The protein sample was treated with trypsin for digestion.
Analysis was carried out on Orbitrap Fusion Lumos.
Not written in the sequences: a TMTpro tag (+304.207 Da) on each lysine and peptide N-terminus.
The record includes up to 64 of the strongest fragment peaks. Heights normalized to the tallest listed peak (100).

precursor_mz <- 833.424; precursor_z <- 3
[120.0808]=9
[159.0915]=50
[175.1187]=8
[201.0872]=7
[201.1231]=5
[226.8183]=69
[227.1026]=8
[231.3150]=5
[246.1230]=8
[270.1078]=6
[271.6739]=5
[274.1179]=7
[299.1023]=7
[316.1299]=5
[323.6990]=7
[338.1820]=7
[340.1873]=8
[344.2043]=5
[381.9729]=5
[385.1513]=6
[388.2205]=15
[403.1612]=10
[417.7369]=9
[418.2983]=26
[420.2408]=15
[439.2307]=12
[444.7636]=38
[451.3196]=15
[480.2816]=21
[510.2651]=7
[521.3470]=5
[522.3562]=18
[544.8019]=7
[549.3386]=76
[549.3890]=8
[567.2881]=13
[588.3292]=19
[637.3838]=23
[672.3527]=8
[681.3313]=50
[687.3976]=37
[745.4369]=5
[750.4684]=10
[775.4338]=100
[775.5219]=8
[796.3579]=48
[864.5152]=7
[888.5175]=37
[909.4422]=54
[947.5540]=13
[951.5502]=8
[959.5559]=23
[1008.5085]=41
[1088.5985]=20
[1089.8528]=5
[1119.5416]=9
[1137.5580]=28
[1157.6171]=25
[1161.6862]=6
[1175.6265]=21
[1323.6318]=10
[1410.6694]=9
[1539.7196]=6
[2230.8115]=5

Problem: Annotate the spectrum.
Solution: y1 175.1187, y2 338.1820, y3 439.2307, y4 510.2651, y5 567.2881, y6 681.3313, y7 796.3579, y8 909.4422, y9 1008.5085, y10 1137.5580, y11 1323.6318, y12 1410.6694, y13 1539.7196, b1 418.2983, b2 549.3386, b4 775.4338, b5 888.5175, b6 959.5559, b7 1088.5985, b8 1175.6265, y10-H2O 1119.5416, b8-H2O 1157.6171, a2 521.3470, internal AE 201.0872, internal PE 227.1026, internal SW-CO 246.1230, internal SW 274.1179, internal WE 316.1299, internal PEL 340.1873, internal ESW-H2O 385.1513, internal ESW 403.1612, imm(W) 159.0915

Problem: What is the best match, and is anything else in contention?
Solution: LMPELAESWEVLDNGATYR, confident, 99%

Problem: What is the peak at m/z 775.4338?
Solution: The identity of the m/z 775.4338 peak is b4: the first 4 residues (LMPE), charge 1+.

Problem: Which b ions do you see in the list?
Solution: b1, b2, b4, b5, b6, b7 and b8.